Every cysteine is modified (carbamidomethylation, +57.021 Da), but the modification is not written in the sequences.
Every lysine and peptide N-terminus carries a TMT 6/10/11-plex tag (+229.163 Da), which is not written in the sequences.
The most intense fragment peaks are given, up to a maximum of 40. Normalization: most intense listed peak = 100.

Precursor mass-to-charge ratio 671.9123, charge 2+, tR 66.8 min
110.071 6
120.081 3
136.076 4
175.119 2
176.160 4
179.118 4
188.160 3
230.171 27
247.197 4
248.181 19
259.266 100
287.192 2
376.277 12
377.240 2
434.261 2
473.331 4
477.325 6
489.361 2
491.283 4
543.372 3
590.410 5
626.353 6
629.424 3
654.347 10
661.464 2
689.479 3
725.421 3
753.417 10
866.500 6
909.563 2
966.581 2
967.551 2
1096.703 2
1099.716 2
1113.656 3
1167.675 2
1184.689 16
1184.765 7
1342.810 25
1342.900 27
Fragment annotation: 376.277: y1 +K, 477.325: y2 +T, 590.410: y3 +L, 689.479: y4 +V, 909.563: y6 +GY, 966.581: y7 +G, 377.240: b1 +F, 434.261: b2 +G, 491.283: b3 +G, 654.347: b4 +Y, 753.417: b5 +V, 866.500: b6 +L, 967.551: b7 +T, 626.353: a4, 725.421: a5, 1342.810: prec, 120.081: immonium F, 136.076: immonium Y, 230.171: intact tag
ID: FGGYVLTK
Confidence: high
PTMs: only the fixed ones
Formula: C59[13C]8H105N11[15N]2O15
Monoisotopic mass: 1341.8062 Da
Precursor mass error: +2.8 ppm
Matched intensity: 38%
Cleavages seen: 7 of 7
Stretches of unproven order: none

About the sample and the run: Source species: Bacillus subtilis PY79. Sample details: strain: PY79; material: mature spores; extract: high pH reversed-phase peptide fraction; fraction: 7. The proteins were cleaved with trypsin. Which instrument? Orbitrap Fusion.